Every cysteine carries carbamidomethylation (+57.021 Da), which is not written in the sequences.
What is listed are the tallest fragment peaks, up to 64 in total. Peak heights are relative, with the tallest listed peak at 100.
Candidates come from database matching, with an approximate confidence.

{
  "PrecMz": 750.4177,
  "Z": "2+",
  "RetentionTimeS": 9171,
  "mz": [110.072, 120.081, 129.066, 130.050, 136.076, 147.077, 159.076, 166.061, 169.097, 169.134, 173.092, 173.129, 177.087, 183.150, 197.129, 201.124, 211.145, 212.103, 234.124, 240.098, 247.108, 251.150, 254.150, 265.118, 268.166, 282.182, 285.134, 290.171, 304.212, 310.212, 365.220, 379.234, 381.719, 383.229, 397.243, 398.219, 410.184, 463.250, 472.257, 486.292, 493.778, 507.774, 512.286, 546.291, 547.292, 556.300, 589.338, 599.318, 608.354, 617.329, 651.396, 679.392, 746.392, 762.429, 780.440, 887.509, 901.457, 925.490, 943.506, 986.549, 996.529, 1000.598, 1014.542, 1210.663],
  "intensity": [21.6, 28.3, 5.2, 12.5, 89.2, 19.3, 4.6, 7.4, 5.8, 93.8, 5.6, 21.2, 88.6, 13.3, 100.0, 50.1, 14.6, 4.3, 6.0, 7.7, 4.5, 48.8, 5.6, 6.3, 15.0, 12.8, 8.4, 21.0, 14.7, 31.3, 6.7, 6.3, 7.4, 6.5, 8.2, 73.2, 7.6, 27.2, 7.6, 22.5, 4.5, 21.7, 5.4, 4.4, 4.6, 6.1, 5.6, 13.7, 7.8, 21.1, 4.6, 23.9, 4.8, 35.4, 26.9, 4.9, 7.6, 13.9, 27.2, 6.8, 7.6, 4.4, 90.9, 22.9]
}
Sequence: IHFPLATYAPVISA
Est. probability: 99%
Alternatives: n/a
Theoretical neutral mass: 1498.8184 Da | Error: +1.6 ppm | Share of listed intensity explained: 88% | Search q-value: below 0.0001 | Observed mass: 1498.821 Da | Residues the ladder does not order: I1-H2, P4-L5, S13-A14
Matched peaks:
  110.072 Imm-H
  120.081 Imm-F
  136.076 Imm-Y
  159.076 y2-18
  169.097 internal AP
  169.134 internal PV-28
  173.092 internal AT
  173.129 internal IS-28
  177.087 y2
  183.150 internal PL-28
  197.129 internal PV
  201.124 internal IS
  211.145 internal PL
  247.108 internal TY-18
  251.150 b2
  265.118 internal TY
  268.166 internal APV
  282.182 internal PLA
  285.134 internal HF
  290.171 y3
  310.212 internal PVI
  381.719 b7-18^2
  383.229 internal PLAT
  397.243 internal PVIS
  398.219 b3
  463.250 b8-18^2
  472.257 b8^2
  486.292 y5
  507.774 b9^2
  546.291 internal PLATY
  547.292 b10-18^2
  556.300 b10^2
  608.354 b5
  617.329 internal PLATYA
  651.396 a6
  679.392 b6
  762.429 b7-18
  780.440 b7
  925.490 b8-18
  943.506 b8
  986.549 a9
  996.529 b9-18
  1014.542 b9
  1210.663 b11

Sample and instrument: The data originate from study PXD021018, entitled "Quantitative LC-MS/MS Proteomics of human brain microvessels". The sample analysed here came from Homo sapiens. Proteins were digested with trypsin. The fragmentation method was HCD, and the measurements were made on Q Exactive HF.